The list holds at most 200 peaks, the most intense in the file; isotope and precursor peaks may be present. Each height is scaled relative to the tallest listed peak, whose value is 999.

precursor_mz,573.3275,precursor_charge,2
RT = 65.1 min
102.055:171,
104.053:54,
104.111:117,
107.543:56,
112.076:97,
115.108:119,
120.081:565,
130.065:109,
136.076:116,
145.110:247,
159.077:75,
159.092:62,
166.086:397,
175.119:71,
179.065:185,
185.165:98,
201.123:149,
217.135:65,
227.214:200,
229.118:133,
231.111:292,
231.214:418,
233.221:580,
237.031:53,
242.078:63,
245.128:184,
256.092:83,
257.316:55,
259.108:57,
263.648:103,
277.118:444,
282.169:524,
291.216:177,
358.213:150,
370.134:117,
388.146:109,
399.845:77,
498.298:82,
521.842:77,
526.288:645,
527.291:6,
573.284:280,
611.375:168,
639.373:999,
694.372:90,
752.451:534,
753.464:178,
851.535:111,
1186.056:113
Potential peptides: {"[iTRAQ4plex]-HPFILVEF": "confident"}
Modifications: an iTRAQ 4-plex tag on the N-terminus | Mass error: +0.2 ppm | Intensity explained: 58% | Backbone bonds with an ion: 6 of 7 | Order taken from the database: P2-F3
Identified fragments:
102.06 E immonium
115.11 reporter
120.08 F immonium
145.11 cleaved tag
166.09 y1
201.12 int. VE-CO
217.14 int. PF-CO
229.12 int. VE
245.13 int. PF
277.12 y2-H2O
282.17 b1
358.21 int. PFI
498.30 a3
526.29 b3
527.29 b3 isotope
611.38 a4
639.37 b4
752.45 b5
851.54 b6

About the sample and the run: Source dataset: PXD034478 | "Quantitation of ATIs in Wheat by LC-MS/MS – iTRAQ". Species in the dataset: Triticum aestivum and Triticum turgidum subsp. durum. Proteins were proteolysed with trypsin. The mass spectrometer was Q Exactive HF.